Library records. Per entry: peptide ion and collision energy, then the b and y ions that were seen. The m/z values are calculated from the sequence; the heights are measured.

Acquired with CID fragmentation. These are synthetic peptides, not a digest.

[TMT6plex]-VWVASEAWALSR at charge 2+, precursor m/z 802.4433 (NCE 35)
262.151/2 y2; 329.239/45 b1; 375.235/3 y3; 446.272/5 y4
460.235/1 y8^2; 495.754/1 y9^2; 515.318/37 b2; 545.288/5 y10^2
614.386/40 b3; 632.352/12 y5; 638.328/4 y11^2; 685.423/27 b4
703.389/43 y6; 772.456/28 b5; 832.431/8 y7; 901.498/22 b6
919.463/23 y8; 972.535/35 b7; 990.500/66 y9; 1089.569/43 y10
1158.615/12 b8; 1229.652/15 b9; 1275.648/100 y11; 1342.736/5 b10
1429.768/6 b11

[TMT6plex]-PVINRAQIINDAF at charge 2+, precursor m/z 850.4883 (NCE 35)
426.291/3 b2; 504.811/5 b7^2; 539.375/2 b3; 561.353/5 b8^2
617.895/8 b9^2; 653.418/1 b4; 674.917/7 b10^2; 732.430/100 b11^2
767.949/32 b12^2; 809.519/2 b5; 820.420/1 y7; 880.557/1 b6
1008.615/3 b7; 1121.699/4 b8; 1161.601/3 y10; 1234.783/6 b9
1274.685/2 y11

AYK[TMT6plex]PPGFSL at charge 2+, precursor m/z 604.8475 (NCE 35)
219.134/2 y2; 345.213/5 b4^2; 393.739/1 b5^2; 422.250/5 b6^2
487.797/27 y7^2; 495.784/35 b7^2; 520.277/6 y5; 539.300/33 b8^2
569.329/2 y8^2; 592.366/94 b3; 617.329/100 y6; 689.418/1 b4
843.493/2 b6; 974.587/2 y7; 990.561/6 b7

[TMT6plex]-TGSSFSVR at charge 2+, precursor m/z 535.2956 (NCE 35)
175.119/61 y1; 254.648/2 y4^2; 274.187/11 y2; 298.164/2 y5^2
331.218/24 b1; 341.680/3 y6^2; 361.219/7 y3; 370.190/2 y7^2
388.239/8 b2; 475.271/19 b3; 508.288/18 y4; 562.303/31 b4
595.320/13 y5; 682.352/13 y6; 709.372/53 b5; 739.373/52 y7
796.404/100 b6; 895.472/72 b7

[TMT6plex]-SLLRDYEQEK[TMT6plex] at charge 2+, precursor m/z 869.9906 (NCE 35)
317.202/6 b1; 376.276/53 y1; 407.753/3 b5^2; 430.286/9 b2
463.245/1 y5^2; 505.318/13 y2; 543.370/10 b3; 553.806/1 b7^2
598.809/3 y7^2; 617.835/9 b8^2; 633.377/49 y3; 655.351/7 y8^2
682.356/21 b9^2; 699.471/24 b4; 711.893/8 y9^2; 762.419/20 y4
814.498/90 b5; 925.483/100 y5; 977.562/8 b6; 1040.510/32 y6
1106.604/62 b7; 1196.611/5 y7; 1234.663/11 b8; 1309.695/2 y8
1363.706/43 b9; 1422.779/4 y9